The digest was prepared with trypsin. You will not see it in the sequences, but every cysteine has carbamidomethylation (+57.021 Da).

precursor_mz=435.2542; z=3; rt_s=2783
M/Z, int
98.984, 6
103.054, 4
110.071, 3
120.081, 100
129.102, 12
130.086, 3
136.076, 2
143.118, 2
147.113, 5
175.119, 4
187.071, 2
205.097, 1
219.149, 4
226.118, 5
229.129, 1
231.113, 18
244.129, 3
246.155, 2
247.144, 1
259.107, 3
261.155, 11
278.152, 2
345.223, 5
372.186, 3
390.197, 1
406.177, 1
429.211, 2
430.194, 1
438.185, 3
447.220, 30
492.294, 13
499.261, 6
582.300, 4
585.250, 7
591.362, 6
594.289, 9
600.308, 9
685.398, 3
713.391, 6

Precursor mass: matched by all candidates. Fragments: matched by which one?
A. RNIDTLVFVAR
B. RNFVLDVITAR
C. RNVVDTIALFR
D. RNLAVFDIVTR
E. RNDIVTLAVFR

Selected: A, RNIDTLVFVAR. Tally of matched b and y ions: 8 for A, 2 for B, 1 for C, 1 for D and 3 for E.

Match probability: 99%
Matched peaks: F immonium at 120.081, y1 at 175.119, int. VF-CO at 219.149, y2-NH3 at 229.129, y2 at 246.155, int. VF at 247.144, y3 at 345.223, y4 at 492.294, b4 at 499.261, b5-H2O at 582.300, y5 at 591.362, b5 at 600.308, a6 at 685.398, b6 at 713.391